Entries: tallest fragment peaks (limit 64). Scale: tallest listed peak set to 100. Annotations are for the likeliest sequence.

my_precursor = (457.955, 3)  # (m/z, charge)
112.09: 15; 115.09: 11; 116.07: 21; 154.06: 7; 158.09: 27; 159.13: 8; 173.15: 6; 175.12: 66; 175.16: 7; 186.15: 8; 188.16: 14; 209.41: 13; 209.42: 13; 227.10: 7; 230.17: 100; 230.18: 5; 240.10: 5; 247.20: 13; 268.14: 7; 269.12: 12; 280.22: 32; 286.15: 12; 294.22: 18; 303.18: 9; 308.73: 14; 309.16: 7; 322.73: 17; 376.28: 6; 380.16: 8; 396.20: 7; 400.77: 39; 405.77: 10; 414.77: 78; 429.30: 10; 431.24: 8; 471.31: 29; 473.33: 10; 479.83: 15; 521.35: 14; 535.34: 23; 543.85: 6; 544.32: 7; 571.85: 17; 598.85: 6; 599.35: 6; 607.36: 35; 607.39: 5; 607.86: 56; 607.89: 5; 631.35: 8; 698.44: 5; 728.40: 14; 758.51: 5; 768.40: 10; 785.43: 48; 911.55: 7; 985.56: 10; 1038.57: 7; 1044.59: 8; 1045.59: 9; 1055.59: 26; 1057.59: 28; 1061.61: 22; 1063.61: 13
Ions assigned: 175.12 -> y1 +R; 303.18 -> y2 +Q; 431.24 -> y3 +Q; 544.32 -> y4 +L; 631.35 -> y5 +S; 728.40 -> y6 +P; 785.43 -> y7 +G; 294.22 -> b1++ +(tmt)-K(tmt); 322.73 -> b2++ +G; 414.77 -> b4++ +PS; 471.31 -> b5++ +L; 535.34 -> b6++ +Q; 158.09 -> y1-NH3; 286.15 -> y2-NH3; 768.40 -> y7-NH3; 405.77 -> b4-H2O++; 112.09 -> imm. R-NH3; 230.17 -> intact tag
Ranked matches:
#1 (tmt)-K(tmt)GPSLQQR (99%)
Mods: a TMT 6/10/11-plex tag on the N-terminus and a TMT 6/10/11-plex tag on K1 | Elemental formula: C54[13C]8H108N16[15N]2O16 | Monoisotopic mass: 1370.8400 Da

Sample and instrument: The sample was prepared from Homo sapiens. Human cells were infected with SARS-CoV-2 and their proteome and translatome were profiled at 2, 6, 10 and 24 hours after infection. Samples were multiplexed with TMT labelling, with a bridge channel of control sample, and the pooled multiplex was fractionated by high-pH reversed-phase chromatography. Sample details: run type: fraction series; material: cells; fraction: 7. Proteolysis: trypsin. Precursors were fragmented using HCD; instrument: Q Exactive HF.